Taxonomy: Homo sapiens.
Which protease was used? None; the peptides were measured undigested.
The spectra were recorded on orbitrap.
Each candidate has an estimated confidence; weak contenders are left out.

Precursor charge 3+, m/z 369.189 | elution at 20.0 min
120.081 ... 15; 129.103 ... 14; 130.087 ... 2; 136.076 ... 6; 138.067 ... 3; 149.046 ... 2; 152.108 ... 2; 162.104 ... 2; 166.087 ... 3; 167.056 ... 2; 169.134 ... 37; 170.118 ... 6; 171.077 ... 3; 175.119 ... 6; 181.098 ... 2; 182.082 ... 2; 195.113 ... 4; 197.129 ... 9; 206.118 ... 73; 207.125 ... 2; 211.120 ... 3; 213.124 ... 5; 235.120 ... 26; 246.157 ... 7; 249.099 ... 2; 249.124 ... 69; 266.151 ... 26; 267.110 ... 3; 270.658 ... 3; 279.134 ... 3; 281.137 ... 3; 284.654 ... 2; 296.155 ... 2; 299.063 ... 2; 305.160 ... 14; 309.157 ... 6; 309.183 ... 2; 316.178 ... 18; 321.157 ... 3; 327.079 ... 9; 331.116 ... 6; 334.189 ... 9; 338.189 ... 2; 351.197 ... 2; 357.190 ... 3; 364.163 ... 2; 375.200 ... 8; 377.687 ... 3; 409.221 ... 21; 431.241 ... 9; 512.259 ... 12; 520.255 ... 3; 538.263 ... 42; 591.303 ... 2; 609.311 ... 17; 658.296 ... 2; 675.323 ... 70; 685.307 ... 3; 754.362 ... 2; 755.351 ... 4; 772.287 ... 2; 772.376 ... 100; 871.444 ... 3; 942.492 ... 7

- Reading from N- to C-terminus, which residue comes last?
  Tyrosine (Y)

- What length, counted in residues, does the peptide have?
  Its length is 9 residues.

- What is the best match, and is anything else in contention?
  HPVPHEARY [secure, 99%]

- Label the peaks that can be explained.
  m/z 136.076: Y immonium
m/z 169.134: internal PV-CO
m/z 182.082: y1
m/z 197.129: internal PV
m/z 207.125: a2
m/z 235.120: b2
m/z 249.099: internal HE-H2O
m/z 267.110: internal HE
m/z 284.654: b5²⁺
m/z 316.178: b3-H2O
m/z 321.157: y2-NH3
m/z 334.189: b3
m/z 357.190: internal EAR
m/z 364.163: internal PHE
m/z 377.687: y6-H2O²⁺
m/z 409.221: y3
m/z 431.241: b4
m/z 520.255: y4-H2O
m/z 538.263: y4
m/z 591.303: internal PHEAR
m/z 658.296: y5-NH3
m/z 675.323: y5
m/z 754.362: y6-H2O
m/z 755.351: y6-NH3
m/z 772.376: y6
m/z 871.444: y7

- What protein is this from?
  YTH domain-containing protein 1 (YTHDC1, Q96MU7), residues 640 to 648.

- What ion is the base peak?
  m/z 772.376: y6, the last 6 residues (PHEARY), charge 1+.

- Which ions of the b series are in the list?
  b2, b3, b4 and b5.